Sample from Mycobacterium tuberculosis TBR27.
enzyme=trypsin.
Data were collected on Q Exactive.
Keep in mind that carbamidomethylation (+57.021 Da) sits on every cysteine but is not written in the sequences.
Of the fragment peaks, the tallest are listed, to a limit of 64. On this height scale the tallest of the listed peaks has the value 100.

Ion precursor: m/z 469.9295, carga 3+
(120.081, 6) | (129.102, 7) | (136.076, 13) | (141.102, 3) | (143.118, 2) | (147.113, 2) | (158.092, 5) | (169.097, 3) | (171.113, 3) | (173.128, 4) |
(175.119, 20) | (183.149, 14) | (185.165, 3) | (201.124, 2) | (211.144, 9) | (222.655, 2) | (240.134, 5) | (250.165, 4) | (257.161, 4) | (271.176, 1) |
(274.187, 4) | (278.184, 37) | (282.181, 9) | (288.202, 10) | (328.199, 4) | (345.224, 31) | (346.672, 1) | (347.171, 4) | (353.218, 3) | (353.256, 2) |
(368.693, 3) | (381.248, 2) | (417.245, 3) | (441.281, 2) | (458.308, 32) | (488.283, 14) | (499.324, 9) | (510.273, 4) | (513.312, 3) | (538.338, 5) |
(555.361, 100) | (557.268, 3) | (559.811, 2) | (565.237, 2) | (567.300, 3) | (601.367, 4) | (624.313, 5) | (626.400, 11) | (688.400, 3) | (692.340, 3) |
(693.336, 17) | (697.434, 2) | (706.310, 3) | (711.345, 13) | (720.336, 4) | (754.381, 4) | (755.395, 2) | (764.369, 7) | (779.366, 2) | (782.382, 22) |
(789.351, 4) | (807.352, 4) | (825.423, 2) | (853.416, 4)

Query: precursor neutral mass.
1406.767 Da, calculated as (m/z − 1.00728) × 3.

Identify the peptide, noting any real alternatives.
KAFYGGSAAPLAVR
Confidence: 0.99

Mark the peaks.
120.081 is immonium F, 136.076 is immonium Y, 141.102 is internal AP-CO, 143.118 is internal AV-CO, 158.092 is y1-NH3, 169.097 is internal AP, 171.113 is internal AV, 175.119 is y1, 183.149 is internal PL-CO, 211.144 is internal PL, 240.134 is internal AAP, 257.161 is y2-NH3, 274.187 is y2, 278.184 is y5++, 282.181 is internal APL, 328.199 is y3-NH3, 345.224 is y3, 347.171 is b7-H2O++, 353.218 is internal AAPL, 381.248 is internal PLAV, 441.281 is y4-NH3, 458.308 is y4, 510.273 is b4, 538.338 is y5-NH3, 555.361 is y5, 624.313 is b6, 626.400 is y6, 693.336 is b7-H2O, 697.434 is y7, 711.345 is b7, 754.381 is a8, 755.395 is a8 M+1, 764.369 is b8-H2O, 782.382 is b8, 825.423 is a9, 853.416 is b9
Probable co-eluting peptide: SERPSYSLAEIR (3+, m/z 469.91): 288.202 is y2, 417.245 is y3, 488.283 is y4, 557.268 is b5, 601.367 is y5, 688.400 is y6, 720.336 is b6, 807.352 is b7